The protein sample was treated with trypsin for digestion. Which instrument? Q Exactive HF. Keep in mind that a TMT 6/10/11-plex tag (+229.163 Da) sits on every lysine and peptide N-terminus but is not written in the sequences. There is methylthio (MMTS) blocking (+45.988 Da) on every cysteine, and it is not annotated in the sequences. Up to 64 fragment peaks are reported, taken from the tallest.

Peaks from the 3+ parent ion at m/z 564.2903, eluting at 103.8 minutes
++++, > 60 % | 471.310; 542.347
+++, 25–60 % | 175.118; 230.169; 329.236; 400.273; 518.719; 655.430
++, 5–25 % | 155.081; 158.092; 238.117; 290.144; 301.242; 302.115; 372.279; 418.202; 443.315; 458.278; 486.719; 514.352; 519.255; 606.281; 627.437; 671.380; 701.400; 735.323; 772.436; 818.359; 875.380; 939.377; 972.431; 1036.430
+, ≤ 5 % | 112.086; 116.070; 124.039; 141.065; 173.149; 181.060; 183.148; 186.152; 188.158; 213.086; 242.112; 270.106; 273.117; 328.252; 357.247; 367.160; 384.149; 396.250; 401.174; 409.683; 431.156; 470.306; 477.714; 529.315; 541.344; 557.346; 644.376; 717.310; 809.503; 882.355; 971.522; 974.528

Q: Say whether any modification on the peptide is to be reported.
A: Yes, modified as follows: oxidation on M8.

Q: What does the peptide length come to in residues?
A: Residue count: 14.

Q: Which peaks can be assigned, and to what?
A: 175.118 y1+ +R, 290.144 y2+ +D, 418.202 y3+ +Q, 606.281 y5+ +ST, 735.323 y6+ +E, 882.355 y7+ +M[Oxidation], 939.377 y8+ +G, 1036.430 y9+ +P, 518.719 y9++, 329.236 b1+ +V, 400.273 b2+ +A, 471.310 b3+ +A, 542.347 b4+ +A, 655.430 b5+ +L, 809.503 b7+ +PG, 158.092 y1-NH3+, 273.117 y2-NH3+, 401.174 y3-NH3+, 717.310 y6-H2O+, 818.359 y7-CH4SO+, 875.380 y8-CH4SO+, 972.431 y9-CH4SO+, 486.719 y9-CH4SO++, 301.242 a1+, 372.279 a2+, 443.315 a3+, 514.352 a4+, 627.437 a5+, 155.081 int. PG, 302.115 int. PGM[Oxidation], 431.156 int. PGM[Oxidation]E, 112.086 imm(R-NH3), 230.169 intact tag

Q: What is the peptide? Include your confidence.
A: VAAALPGM[Oxidation]ESTQDR
Confidence: near certain
Other possibilities: none